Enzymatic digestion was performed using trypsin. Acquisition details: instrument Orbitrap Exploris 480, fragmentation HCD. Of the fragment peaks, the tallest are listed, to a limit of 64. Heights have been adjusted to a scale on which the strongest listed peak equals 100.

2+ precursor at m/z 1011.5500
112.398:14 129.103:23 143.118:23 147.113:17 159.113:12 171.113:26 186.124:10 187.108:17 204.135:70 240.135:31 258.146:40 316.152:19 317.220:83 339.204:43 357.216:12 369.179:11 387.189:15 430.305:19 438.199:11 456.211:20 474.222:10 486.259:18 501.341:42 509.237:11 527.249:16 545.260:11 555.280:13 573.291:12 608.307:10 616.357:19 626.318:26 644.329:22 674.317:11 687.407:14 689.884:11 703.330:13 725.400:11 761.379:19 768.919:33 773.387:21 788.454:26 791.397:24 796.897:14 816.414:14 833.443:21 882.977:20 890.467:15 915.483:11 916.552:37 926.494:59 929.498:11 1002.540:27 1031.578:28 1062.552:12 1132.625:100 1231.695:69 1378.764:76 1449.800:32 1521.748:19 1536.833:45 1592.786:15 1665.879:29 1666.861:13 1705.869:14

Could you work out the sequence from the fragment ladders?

The precursor appears at m/z 1011.5500 with charge 2+; its neutral mass is 2021.085 Da.

y series, read from the C-terminus, beginning at water plus a proton (19.018):
y1 147.113: +128.095 = K
y2 204.135: +57.022 = G
y3 317.220: +113.085 = L/I
y4 430.305: +113.085 = L/I
y5 501.341: +71.036 = A
y ion 687.407: +186.066 = tentatively W, or A + D, or E + G, order unknown
y ion 788.454: +101.047 = T
y ion 916.552: +128.098 = K
y ion 1031.578: +115.026 = D
y ion 1132.625: +101.047 = T
y ion 1231.695: +99.070 = V
y ion 1378.764: +147.069 = F
y ion 1449.800: +71.036 = A
y ion 1536.833: +87.033 = S
y ion 1665.879: +129.046 = E
Interval from the last y ion to the full peptide (MH+): 356.21 = an unread stretch

Here is the b series, read from the N-terminus and starting from a proton (1.007):
b2 171.113: +170.106 = tentatively A + V, or G + L/I, order unknown
b3 258.146: +87.033 = S
b4 357.216: +99.070 = V
b5 486.259: +129.043 = E
b6 573.291: +87.032 = S
b7 644.329: +71.038 = A
b8 791.397: +147.068 = F
b9 890.467: +99.070 = V
b ion 1521.748: +631.281 = an unread stretch
b ion 1592.786: +71.038 = A
b ion 1705.869: +113.083 = L/I
From: last b ion; to: whole peptide (MH+ - H2O); difference: 298.21 = an unread stretch

Together the steps give <170.106>SVESAFVTDKT<186.066>ALLGK, with each open stretch written as its mass. Read L as L or I.

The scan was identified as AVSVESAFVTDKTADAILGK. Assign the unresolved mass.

170.106 = AV (calculated 170.106)
186.066 = AD (calculated 186.064)
Calculated mass 2021.068 Da; observed 2021.085 Da.

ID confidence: near certain
Fragment matches:
y11: 1132.625
y3: 317.220
y13: 1378.764
y2: 204.135
y12: 1231.695
y18^2+: 926.494
y15: 1536.833
b4-18: 339.204
y5: 501.341
b3: 258.146
y9: 916.552
y15^2+: 768.919
y14: 1449.800
b3-18: 240.135
y16: 1665.879
y10: 1031.578
precursor-18^2+: 1002.540
b2: 171.113
b7-18: 626.318
y8: 788.454
b8: 791.397
a2: 143.118
y1-18: 129.103
b7: 644.329
y16^2+: 833.443
b8-18: 773.387
y17^2+: 882.977
y4: 430.305
internal SVE: 316.152
b15: 1521.748
b15^2+: 761.379
b5: 486.259
y1: 147.113
y2-17: 187.108
internal VESA: 387.189
b9: 890.467
b16: 1592.786
b17: 1705.869
y7: 687.407
b16^2+: 796.897
b6-18: 555.280
b6: 573.291
b4: 357.216
y14^2+: 725.400
y13^2+: 689.884
y2-18: 186.124